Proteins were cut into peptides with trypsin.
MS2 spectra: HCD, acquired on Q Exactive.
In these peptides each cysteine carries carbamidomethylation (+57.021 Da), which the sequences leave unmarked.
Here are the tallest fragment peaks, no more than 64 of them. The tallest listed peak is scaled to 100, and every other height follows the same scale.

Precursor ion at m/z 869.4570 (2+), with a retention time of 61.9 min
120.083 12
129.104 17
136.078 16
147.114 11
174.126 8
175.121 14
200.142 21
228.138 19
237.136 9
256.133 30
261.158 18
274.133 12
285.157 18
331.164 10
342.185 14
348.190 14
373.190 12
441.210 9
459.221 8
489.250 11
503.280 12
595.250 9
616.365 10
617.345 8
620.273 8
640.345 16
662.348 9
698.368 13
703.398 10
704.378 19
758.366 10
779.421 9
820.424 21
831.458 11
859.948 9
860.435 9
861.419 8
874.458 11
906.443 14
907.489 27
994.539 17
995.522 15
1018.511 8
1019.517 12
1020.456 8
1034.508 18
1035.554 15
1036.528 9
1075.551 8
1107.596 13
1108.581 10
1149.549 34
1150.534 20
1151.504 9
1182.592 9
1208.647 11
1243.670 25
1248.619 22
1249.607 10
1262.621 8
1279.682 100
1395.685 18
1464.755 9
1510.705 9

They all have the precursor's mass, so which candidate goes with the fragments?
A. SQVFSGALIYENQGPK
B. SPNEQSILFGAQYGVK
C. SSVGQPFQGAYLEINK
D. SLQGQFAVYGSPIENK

Candidate C. Matches (b and y ions) = 1 for A, 1 for B, 13 for C and 3 for D.

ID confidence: high, 99%
Annotated peaks: 1279.682 is y11 | 256.133 is b3-H2O | 907.489 is y8 | 704.378 is y12++ | 285.157 is int. VGQ | 261.158 is y2 | 129.104 is y1-H2O | 640.345 is y11++ | 136.078 is Imm-Y | 1035.554 is y9 | 120.083 is Imm-F | 373.190 is int. QPF | 503.280 is y4 | 147.114 is y1 | 331.164 is b4 | 616.365 is y5 | 860.435 is precursor-H2O++ | 441.210 is b5-H2O | 779.421 is y6 | 1464.755 is y13 | 1262.621 is y11-NH3 | 459.221 is b5 | 1018.511 is y9-NH3